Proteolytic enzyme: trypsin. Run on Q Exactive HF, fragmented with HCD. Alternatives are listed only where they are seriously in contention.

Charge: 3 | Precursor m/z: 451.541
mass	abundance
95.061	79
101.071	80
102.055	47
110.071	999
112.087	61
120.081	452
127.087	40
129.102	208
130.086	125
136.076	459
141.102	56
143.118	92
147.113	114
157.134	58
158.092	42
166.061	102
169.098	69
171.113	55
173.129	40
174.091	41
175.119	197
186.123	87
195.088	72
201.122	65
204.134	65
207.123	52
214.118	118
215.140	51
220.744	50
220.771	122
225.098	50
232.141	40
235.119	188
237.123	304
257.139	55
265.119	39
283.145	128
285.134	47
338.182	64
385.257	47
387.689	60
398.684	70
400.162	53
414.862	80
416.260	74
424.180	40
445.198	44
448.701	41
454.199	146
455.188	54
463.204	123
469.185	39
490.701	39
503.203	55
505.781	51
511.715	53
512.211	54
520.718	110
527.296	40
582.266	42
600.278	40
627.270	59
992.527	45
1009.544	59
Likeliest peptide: VNVDEVGGEALGR with a calcium ion in place of two protons (+37.947 Da) (unlocalised)
Chance of being right: 0.90
Precursor neutral mass: 1351.601 Da
Peaks accounted for:
102.055 imm. E
112.087 imm. R-NH3
158.092 y1-NH3
175.119 y1
186.123 a2
214.118 b2
232.141 y2
398.684 y8²⁺
416.260 y4
454.199 y9-H2O²⁺
463.204 y9²⁺
511.715 y10-H2O²⁺
520.718 y10²⁺
627.270 y12²⁺